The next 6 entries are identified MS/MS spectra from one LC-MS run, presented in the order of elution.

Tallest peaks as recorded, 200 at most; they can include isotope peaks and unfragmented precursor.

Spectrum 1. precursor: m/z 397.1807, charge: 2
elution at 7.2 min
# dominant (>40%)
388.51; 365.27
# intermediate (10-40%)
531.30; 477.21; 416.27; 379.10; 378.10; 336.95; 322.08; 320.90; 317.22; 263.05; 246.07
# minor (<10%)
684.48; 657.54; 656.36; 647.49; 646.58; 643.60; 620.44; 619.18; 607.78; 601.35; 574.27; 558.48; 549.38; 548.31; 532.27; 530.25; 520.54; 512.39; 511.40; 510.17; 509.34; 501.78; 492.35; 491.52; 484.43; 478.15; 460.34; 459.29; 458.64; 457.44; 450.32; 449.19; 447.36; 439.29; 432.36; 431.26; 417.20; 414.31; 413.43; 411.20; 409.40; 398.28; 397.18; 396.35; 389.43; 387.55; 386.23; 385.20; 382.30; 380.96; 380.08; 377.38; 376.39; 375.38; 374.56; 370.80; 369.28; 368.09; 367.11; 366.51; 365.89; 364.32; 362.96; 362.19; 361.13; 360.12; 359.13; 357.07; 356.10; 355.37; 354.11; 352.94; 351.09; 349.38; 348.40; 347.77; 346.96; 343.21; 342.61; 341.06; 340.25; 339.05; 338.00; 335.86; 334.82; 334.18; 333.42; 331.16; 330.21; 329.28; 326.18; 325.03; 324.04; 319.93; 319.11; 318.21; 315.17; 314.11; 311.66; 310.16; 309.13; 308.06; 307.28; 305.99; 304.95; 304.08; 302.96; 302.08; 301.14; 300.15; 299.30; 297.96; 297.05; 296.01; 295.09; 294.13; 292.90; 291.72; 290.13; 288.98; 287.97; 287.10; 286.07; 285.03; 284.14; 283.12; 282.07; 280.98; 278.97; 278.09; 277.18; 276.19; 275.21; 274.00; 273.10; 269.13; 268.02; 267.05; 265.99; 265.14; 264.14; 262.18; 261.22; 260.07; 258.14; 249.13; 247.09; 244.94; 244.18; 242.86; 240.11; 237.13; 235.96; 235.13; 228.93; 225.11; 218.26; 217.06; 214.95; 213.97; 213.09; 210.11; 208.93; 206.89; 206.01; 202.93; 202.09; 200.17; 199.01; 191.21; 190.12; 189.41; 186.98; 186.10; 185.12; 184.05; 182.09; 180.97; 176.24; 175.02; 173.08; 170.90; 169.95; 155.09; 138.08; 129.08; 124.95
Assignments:
175.02: y1
246.07: y2
263.05: b2
317.22: y3
360.12: b3-H2O
378.10: b3
388.51: precursor-H2O++
416.27: y4
417.20: y4 isotope
449.19: a4
477.21: b4
478.15: b4 isotope
531.30: y5
532.27: y5 isotope
548.31: b5
549.38: b5 isotope
Suggested sequence: M[Oxidation]DDVAAR
Certainty: 0.99
Theoretical neutral mass: 792.3436 Da
Protein: Acyl carrier protein (acpP, A0A1E7YRR4)

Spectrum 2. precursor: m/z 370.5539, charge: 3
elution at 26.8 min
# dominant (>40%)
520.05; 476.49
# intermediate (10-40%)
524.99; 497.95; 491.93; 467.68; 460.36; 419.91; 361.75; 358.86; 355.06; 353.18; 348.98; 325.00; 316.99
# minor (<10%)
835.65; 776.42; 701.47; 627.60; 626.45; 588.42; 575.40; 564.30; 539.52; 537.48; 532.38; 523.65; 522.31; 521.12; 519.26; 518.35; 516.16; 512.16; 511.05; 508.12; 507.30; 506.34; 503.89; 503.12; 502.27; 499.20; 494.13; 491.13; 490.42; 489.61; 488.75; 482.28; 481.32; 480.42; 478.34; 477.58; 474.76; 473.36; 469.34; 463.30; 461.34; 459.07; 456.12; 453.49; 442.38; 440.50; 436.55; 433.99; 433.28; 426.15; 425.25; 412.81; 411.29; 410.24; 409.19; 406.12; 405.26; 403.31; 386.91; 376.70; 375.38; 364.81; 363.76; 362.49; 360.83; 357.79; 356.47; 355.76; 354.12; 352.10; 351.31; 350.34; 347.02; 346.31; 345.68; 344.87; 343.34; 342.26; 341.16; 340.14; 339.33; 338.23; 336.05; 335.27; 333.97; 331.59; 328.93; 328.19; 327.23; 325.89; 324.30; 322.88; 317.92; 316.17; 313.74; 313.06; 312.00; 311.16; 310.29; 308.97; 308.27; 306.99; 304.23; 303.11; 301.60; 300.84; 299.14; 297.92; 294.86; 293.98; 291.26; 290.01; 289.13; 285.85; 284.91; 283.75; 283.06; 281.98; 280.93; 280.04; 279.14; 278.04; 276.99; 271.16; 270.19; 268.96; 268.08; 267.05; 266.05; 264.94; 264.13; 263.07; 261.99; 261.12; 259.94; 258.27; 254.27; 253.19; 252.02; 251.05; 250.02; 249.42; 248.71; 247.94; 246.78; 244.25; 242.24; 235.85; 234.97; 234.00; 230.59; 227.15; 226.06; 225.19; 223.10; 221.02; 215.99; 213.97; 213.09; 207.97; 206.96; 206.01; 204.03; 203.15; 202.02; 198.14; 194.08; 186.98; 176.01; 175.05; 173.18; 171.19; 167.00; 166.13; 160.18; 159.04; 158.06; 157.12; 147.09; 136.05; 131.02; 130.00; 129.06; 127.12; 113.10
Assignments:
159.04: b2
347.02: y10+++
419.91: y8++
460.36: y5
461.34: y5 isotope
476.49: y9++
520.05: y10++
Suggested sequence: ASLHIQGGAKK
Certainty: 0.99
Theoretical neutral mass: 1108.6353 Da

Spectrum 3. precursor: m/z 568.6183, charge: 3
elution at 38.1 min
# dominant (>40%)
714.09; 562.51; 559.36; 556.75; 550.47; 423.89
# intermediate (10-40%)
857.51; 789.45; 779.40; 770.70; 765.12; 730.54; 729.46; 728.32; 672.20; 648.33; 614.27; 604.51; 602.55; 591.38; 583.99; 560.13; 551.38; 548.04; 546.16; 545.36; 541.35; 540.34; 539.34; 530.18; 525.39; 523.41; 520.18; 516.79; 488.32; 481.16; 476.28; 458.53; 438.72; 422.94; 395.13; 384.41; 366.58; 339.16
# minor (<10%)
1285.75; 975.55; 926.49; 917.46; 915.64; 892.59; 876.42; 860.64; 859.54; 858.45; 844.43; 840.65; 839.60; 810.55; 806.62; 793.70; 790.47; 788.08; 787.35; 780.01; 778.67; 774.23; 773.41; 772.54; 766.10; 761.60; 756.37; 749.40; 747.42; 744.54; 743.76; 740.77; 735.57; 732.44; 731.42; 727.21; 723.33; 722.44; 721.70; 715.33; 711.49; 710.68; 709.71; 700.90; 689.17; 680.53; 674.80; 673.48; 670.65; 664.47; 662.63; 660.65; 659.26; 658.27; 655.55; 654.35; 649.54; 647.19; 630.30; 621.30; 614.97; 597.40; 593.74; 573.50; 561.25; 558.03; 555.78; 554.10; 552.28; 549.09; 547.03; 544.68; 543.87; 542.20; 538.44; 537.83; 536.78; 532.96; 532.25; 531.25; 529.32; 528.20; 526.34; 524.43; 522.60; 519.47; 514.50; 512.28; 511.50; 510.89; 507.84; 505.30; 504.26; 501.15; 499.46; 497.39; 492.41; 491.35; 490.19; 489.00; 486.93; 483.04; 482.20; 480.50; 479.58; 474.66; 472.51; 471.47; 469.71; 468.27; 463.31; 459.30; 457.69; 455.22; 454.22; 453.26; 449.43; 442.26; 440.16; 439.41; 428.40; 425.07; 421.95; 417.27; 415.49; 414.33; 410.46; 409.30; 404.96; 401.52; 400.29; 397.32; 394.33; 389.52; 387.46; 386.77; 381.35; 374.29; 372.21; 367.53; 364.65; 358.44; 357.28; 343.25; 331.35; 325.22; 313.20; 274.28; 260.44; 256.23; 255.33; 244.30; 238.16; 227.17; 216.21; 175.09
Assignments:
422.94: b8++
458.53: b9++
476.28: y4
516.79: y10++
541.35: b5-H2O
542.20: b5-H2O isotope
550.47: b11++
559.36: b5
562.51: precursor-H2O+++
604.51: y5
654.35: b6-H2O
658.27: b13++
672.20: b6 or y13-NH3++
714.09: b14-H2O++
732.44: y6
787.35: b7
789.45: y7
790.47: y7 isotope
844.43: b8
917.46: y9
Suggested sequence: ENTTIIDGAGQQSEIK
Certainty: 0.90
Theoretical neutral mass: 1702.8374 Da
Protein: Chaperonin GroEL (groEL, A0A1E7YW66)

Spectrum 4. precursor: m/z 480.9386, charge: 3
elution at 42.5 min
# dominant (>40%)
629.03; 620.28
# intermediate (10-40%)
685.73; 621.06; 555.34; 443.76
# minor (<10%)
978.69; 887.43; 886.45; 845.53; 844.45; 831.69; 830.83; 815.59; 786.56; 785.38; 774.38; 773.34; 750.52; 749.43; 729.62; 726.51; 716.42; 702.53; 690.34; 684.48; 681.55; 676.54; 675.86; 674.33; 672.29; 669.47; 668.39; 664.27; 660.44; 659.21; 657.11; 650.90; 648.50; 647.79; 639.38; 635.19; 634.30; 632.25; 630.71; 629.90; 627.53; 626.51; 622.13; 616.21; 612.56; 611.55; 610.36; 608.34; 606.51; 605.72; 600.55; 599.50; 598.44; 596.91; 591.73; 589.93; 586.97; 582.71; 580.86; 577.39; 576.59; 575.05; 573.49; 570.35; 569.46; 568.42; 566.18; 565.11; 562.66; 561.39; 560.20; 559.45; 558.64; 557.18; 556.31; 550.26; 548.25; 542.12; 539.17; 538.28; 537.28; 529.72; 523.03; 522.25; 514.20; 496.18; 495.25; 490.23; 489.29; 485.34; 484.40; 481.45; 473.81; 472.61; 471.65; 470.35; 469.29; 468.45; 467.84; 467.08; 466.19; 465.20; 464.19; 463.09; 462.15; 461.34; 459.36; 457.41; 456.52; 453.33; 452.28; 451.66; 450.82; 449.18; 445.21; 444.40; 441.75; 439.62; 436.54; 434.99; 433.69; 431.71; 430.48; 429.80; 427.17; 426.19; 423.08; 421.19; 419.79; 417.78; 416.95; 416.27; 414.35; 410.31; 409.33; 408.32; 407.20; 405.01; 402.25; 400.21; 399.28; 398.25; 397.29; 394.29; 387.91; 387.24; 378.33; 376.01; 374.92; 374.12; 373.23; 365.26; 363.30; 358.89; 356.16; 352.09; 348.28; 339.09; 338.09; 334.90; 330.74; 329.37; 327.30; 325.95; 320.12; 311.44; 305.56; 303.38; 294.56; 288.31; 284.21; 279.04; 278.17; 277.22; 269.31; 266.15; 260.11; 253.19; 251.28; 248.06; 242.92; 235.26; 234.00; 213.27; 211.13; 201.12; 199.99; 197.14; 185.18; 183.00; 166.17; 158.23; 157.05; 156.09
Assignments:
157.05: a2
185.18: b2
387.24: b7++
416.27: y7++
443.76: b8++
457.41: y12+++
537.28: y5-H2O
538.28: y5-H2O isotope
555.34: y5
556.31: y5 isotope
610.36: b6
620.28: y11-H2O++ or y11-NH3++
629.03: y11++
647.79: b12++
685.73: y12++
773.34: b7
774.38: b7 isotope
886.45: b8
887.43: b8 isotope
Suggested sequence: ALGRPDYLASLHK
Certainty: 0.99
Theoretical neutral mass: 1439.7885 Da
Protein: superoxide dismutase (BAE27_00465, A0A1E7YR88)

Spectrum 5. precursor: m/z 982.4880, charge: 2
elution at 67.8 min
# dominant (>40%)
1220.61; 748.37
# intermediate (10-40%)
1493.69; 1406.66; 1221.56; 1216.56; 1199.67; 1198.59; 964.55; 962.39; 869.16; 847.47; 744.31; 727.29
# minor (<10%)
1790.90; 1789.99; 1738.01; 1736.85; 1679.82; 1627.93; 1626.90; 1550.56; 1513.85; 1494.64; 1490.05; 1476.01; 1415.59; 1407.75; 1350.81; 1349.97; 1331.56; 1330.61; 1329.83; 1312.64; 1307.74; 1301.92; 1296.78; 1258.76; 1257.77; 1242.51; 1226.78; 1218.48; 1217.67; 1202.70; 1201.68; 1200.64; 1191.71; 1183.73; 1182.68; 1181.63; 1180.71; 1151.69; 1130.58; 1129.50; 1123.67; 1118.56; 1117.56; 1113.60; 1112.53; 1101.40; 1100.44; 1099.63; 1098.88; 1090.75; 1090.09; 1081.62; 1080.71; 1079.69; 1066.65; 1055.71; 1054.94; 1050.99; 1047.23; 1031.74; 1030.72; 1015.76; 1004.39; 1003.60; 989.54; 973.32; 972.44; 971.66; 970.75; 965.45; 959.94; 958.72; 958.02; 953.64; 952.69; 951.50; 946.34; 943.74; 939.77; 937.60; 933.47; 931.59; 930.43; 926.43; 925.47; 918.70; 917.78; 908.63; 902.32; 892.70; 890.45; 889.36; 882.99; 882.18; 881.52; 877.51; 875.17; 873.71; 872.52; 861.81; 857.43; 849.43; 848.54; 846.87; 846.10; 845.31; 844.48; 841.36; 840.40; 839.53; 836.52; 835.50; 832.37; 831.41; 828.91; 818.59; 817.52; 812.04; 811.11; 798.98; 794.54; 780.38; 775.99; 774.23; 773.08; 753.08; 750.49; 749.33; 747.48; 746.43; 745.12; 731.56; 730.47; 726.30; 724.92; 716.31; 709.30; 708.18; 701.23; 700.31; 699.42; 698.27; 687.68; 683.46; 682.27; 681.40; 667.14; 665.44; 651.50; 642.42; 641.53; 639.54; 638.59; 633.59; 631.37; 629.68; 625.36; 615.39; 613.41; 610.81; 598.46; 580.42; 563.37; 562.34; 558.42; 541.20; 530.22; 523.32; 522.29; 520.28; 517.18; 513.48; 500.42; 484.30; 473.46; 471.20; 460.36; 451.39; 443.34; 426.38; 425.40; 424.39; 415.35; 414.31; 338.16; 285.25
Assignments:
338.16: y2
451.39: y3
471.20: b4
522.29: y4
541.20: b5-NH3
562.34: y9++
716.31: a7
726.30: b7-H2O
727.29: b7-NH3
730.47: y6-H2O
731.56: y6-H2O isotope
744.31: b7
745.12: b7 isotope
748.37: y6
749.33: y6 isotope
840.40: y14++
841.36: b8
847.47: y7
848.54: y7 isotope
869.16: y15++
925.47: y16++
1117.56: b10
1118.56: b10 isotope
1198.59: b11-H2O
1199.67: b11-NH3
1200.64: b11-NH3 isotope
1216.56: b11
1217.67: b11 isotope
1220.61: y10
1221.56: y10 isotope
1406.66: y12
1407.75: y12 isotope
1493.69: y13
1494.64: y13 isotope
1626.90: b15
1627.93: b15 isotope
Suggested sequence: NLGWSGEPFEVPEAIYR
Certainty: 0.99
Theoretical neutral mass: 1962.9476 Da
Protein: Transketolase (BAE27_14770, A0A1E7YWH2)

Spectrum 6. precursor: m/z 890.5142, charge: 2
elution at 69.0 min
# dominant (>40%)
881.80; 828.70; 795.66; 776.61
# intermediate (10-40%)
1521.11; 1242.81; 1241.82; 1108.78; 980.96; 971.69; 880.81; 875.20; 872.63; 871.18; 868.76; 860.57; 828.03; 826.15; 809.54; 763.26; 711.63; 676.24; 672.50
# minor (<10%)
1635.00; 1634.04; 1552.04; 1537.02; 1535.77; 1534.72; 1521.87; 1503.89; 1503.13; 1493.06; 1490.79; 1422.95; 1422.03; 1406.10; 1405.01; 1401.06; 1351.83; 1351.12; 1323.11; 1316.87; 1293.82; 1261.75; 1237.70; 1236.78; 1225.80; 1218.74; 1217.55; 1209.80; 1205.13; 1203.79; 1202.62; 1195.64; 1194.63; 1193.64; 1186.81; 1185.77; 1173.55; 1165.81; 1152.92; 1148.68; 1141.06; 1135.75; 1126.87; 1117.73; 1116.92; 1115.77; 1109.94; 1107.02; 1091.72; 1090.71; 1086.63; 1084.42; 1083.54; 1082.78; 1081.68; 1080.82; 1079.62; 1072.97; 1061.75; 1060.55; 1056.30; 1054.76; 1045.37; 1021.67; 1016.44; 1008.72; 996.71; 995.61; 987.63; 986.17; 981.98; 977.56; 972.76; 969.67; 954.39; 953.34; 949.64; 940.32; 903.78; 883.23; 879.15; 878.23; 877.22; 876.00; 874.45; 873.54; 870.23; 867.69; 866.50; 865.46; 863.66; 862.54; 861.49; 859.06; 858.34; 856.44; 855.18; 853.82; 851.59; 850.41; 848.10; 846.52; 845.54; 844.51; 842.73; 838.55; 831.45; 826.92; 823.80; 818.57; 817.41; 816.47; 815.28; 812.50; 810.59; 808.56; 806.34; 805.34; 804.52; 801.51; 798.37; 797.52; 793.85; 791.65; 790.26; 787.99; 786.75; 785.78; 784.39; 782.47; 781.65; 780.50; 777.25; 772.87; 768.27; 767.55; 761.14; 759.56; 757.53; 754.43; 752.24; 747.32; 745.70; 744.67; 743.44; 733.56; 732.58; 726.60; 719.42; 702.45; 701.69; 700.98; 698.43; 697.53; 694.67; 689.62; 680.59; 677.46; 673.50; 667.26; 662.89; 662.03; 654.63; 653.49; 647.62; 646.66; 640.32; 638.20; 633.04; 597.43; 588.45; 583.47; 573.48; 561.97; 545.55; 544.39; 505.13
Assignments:
672.50: y8
673.50: y8 isotope
676.24: b13++
711.63: b14++
776.61: y15++
809.54: b7
810.59: b7 isotope
826.15: y16++
881.80: precursor-H2O++
971.69: y10
972.76: y10 isotope
995.61: b8
1090.71: b9-H2O
1108.78: b9
1109.94: b9 isotope
1148.68: b10-NH3
1165.81: b10
1218.74: b11-H2O
1236.78: b11
1237.70: b11 isotope
1242.81: y12
1293.82: b12
1503.89: b15-NH3
1552.04: y15
Suggested sequence: EVPLVRDWLGAGGAVLK
Certainty: 0.99
Theoretical neutral mass: 1779.0043 Da
Protein: Phosphoglycerate kinase (pgk, A0A1E7YWR9)

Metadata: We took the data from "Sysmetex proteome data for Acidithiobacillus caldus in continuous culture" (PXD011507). This sample is of Acidithiobacillus caldus origin. Acetone-precipitated proteins dissolved in urea/thiourea, reduced with DTT, alkylated with iodoacetamide, digested with LysC then trypsin, desalted on STAGE tips; nano-LC with a 180 min gradient, Orbitrap MS/MS, positive mode, data-dependent acquisition. Sample conditions: strain: DSM 8584; genome: GCF_000175575.2; setting: axenic continuous culture, 38 °C; medium: Mackintosh basal salt medium with 5 mM potassium tetrathionate, pH 2.0. Proteins were subjected to digestion with trypsin. Mass spectrometer LTQ Orbitrap Elite, fragmentation CID. Fragments were measured at unit resolution, so match them within 0.5 m/z.